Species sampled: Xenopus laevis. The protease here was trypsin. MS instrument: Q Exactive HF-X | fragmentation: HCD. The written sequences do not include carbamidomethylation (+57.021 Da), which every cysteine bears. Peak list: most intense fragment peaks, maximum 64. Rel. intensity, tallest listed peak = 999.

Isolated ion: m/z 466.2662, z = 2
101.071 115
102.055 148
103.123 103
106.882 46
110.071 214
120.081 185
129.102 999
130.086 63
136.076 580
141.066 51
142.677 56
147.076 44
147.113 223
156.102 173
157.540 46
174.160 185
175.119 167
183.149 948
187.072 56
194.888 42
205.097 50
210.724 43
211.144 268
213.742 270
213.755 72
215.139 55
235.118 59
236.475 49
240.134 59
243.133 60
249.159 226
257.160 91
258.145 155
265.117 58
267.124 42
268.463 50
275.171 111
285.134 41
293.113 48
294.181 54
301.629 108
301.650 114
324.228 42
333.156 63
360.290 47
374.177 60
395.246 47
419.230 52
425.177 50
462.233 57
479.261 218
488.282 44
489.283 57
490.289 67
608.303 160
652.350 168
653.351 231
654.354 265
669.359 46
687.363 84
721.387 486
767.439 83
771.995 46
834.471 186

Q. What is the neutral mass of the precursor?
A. 930.518 Da, from (m/z − 1.00728) × 2.

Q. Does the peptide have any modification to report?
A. Negative.

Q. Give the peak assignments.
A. 129.102 is y1-H2O, 183.149 is a2, 721.387 is y6, 211.144 is b2, 147.113 is y1, 479.261 is y4, 834.471 is y7, 120.081 is immonium F, 608.303 is y5, 258.145 is y2-NH3, 102.055 is immonium E, 101.071 is immonium Q, 275.171 is y2, 257.160 is y2-H2O, 130.086 is y1-NH3, 333.156 is int GFQ, 240.134 is y4(2+), 462.233 is y4-NH3, 324.228 is b3

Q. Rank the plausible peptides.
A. PILEGFQK [near certain]

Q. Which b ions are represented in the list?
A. b2 and b3.